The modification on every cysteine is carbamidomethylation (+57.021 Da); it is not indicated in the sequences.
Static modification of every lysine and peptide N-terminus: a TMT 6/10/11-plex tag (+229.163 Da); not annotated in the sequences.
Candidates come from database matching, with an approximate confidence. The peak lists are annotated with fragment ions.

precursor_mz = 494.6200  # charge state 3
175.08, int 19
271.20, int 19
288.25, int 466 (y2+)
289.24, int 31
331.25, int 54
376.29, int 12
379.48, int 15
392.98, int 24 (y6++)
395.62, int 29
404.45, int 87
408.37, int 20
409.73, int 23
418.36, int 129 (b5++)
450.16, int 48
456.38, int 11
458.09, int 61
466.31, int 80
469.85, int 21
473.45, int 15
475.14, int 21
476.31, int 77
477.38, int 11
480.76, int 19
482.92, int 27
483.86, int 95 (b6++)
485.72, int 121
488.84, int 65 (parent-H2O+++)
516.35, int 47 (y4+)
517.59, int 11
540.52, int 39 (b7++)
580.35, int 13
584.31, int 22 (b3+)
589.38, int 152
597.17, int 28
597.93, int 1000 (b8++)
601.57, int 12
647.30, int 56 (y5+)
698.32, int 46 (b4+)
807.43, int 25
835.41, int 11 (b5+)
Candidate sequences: {"ILQNHMLDLR": "near certain, 99%"}
PTMs: only the fixed ones
Chemical formula: C62[13C]4H113N18[15N]O17S
Calculated mass: 1480.8387 Da
Precursor error: -0.4 ppm
Share of listed intensity explained: 65%
Bond coverage: 6 of 9
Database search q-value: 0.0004
Protein match: Glucokinase regulatory protein (Gckr, Q91X44)
Residues: 500-509
Observed mass: 1480.838 Da

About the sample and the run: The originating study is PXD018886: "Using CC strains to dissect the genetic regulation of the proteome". Source organism: Mus musculus. Sample conditions: material: liver; strain: Collaborative Cross inbred strains (mixed); mixed: 10 Collaborative Cross mice of both sexes plus pooled reference channel. Proteins were cut into peptides with trypsin. Mass spectrometer Orbitrap Fusion Lumos, fragmentation CID. Fragments were measured at unit resolution, so match them within 0.5 m/z.